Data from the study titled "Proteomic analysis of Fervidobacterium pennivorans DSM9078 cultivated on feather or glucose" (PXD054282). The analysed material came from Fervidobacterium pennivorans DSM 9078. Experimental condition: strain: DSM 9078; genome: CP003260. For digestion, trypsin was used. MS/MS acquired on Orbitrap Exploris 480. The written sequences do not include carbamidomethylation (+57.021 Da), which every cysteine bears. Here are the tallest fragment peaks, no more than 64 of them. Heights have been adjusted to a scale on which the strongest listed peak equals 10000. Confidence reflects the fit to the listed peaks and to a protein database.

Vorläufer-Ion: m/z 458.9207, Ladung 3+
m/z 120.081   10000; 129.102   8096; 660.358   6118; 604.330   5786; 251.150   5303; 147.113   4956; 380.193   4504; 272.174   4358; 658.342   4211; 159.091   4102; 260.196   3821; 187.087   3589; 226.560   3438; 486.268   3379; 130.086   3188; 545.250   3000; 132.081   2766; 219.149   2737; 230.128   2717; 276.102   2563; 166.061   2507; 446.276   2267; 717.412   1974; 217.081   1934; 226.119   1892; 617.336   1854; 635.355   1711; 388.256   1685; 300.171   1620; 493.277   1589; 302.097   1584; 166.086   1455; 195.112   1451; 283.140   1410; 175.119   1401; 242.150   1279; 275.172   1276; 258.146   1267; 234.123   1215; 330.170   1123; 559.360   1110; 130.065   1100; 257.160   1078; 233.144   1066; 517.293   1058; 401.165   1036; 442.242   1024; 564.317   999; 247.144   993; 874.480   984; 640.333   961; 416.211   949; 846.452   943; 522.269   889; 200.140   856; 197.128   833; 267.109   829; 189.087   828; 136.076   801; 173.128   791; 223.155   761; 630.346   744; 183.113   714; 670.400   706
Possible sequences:
#1 KASEELLSELQK [99%]
Modifications: none
Molecular formula: C59H103N15O22
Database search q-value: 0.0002
Species: Fervidobacterium pennivorans
Neutral mass: 1373.740 Da
Order not fixed by the main ion series: K1-A2, S3-E4
Labelled peaks: y1-H2O = 129.102 | y5 = 604.330 | y1 = 147.113 | b6 = 658.342 | y1-NH3 = 130.086 | b5 = 545.250 | y6 = 717.412 | y3 = 388.256 | y2 = 275.172 | y2-NH3 = 258.146 | y2-H2O = 257.160 | y4 = 517.293 | b6-H2O = 640.333 | b4 = 416.211 | b2 = 200.140 | a6 = 630.346 | b2-NH3 = 183.113